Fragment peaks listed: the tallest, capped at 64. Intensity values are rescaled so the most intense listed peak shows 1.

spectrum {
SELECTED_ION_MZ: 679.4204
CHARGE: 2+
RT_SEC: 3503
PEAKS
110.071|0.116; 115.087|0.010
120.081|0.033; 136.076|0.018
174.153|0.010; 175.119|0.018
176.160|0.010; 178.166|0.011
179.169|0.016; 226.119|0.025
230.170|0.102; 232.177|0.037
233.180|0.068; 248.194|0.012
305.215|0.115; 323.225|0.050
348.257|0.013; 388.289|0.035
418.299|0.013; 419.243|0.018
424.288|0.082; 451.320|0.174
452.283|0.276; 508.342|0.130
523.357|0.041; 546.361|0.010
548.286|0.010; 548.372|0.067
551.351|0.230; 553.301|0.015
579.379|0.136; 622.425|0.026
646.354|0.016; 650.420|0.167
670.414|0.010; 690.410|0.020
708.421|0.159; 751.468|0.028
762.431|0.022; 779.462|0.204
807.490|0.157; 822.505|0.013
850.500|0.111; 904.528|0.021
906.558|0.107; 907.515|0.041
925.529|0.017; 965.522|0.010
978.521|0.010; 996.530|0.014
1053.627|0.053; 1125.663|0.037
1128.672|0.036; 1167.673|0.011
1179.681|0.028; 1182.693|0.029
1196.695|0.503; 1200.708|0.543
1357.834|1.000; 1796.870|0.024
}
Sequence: [TMTpro]-FVVEAGK[TMTpro] [0.99]
Molecular formula: C51[13C]14H106N10[15N]4O16
Error: +0.0 ppm
Backbone bonds with an ion: 6 of 6
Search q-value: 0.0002
Residues the ladder does not order: none
Peak annotations:
120.081  imm F
305.215  cleaved tag
424.288  a1
451.320  y1
452.283  b1
508.342  y2
523.357  a2
551.351  b2
579.379  y3
622.425  a3
650.420  b3
670.414  p-H2O++
690.410  y4-H2O
708.421  y4
751.468  a4
779.462  b4
807.490  y5
822.505  a5
850.500  b5
906.558  y6
907.515  b6
1357.834  p

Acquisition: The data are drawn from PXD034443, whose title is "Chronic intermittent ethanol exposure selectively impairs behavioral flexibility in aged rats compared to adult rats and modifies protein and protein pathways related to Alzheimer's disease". Sample origin: Rattus norvegicus. Proteins were proteolysed with trypsin. Recorded on Q Exactive HF.